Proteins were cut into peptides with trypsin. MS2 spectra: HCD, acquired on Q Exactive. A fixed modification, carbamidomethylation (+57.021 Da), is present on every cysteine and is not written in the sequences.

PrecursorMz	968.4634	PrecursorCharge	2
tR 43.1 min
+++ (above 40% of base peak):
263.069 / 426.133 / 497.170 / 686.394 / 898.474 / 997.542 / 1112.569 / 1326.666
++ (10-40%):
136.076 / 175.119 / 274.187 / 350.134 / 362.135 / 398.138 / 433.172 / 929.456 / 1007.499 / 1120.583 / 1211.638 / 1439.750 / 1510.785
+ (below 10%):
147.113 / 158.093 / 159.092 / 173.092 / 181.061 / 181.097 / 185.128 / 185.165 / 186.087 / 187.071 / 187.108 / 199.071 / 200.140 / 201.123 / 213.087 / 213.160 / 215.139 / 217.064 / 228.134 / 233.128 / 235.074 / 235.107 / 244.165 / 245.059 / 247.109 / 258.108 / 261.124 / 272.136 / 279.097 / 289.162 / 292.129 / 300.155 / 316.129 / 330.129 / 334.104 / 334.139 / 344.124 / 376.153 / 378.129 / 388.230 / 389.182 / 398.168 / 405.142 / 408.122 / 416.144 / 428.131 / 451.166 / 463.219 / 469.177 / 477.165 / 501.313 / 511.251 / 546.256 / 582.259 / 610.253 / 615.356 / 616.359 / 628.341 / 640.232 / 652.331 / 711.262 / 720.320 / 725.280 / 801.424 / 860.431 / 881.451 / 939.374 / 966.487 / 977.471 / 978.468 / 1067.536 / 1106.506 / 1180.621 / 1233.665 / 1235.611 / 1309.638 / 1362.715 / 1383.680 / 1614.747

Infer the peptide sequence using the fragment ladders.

Precursor (2+) at m/z 968.4634: neutral mass 1934.912 Da.

y ions, from the C-terminus, starting at water plus a proton (19.018):
y1 175.119: +156.101 = R
y2 289.162: +114.043 = N
y3 388.230: +99.068 = V
y4 501.313: +113.083 = L/I
y5 615.356: +114.043 = N
y6 686.394: +71.038 = A
y7 801.424: +115.030 = D
y8 898.474: +97.050 = P
y9 997.542: +99.068 = V
y10 1112.569: +115.027 = D
y11 1211.638: +99.069 = V
y12 1326.666: +115.028 = D
y13 1439.750: +113.084 = L/I
y14 1510.785: +71.035 = A
From the last y ion to the whole peptide (MH+): 425.13 = an unread stretch

b series, reading in from the N-terminus, initial value a proton (1.007):
b2 263.069: +262.062 = a gap that fits D + M(+15.99), or M + M (order open)
b3 426.133: +163.064 = Y
b4 497.170: +71.037 = A
b5 610.253: +113.083 = L/I
b6 725.280: +115.027 = D
b8 939.374: +214.094 = a gap that fits D + V (order open)

Putting the steps together: [262.062 Da]YALDVDVPDANLVNR. This is not a full sequence. L stands for leucine or isoleucine, which have the same mass.

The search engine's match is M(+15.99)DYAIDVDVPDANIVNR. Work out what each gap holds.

262.062 = M(+15.99)D (calculated 262.062)
Whole peptide: calculated 1934.904 Da, measured 1934.912.

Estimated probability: 0.99
Peak assignments: y8 898.474, b3 426.133, b2 263.069, y12 1326.666, b4 497.170, y6 686.394, y9 997.542, y10 1112.569, imm. Y 136.076, y11 1211.638, y13 1439.750, b3-CH4SO 362.135, y1 175.119, y14 1510.785, b4-CH4SO 433.172, a3 398.138, internal DYA 350.134, b2-CH4SO 199.071, y3 388.230, b5 610.253, b6 725.280, internal IV-CO 185.165, internal YA 235.107, y2 289.162, b3-H2O 408.122, internal DYAI 463.219, internal PDANI 511.251, internal PDAN 398.168, a5 582.259, a2 235.074, y8-NH3 881.451, y12-NH3 1309.638, y5 615.356, b2-H2O 245.059, internal DY 279.097, y4 501.313, internal NI 228.134, internal IV 213.160, a4 469.177, y7 801.424, internal DVD 330.129, internal AID 300.155, b5-CH4SO 546.256, internal AI 185.128, internal AN 186.087, y2-NH3 272.136, internal DA 187.071, y1-NH3 158.093, b8 939.374, internal NI-CO 200.140, internal PD 213.087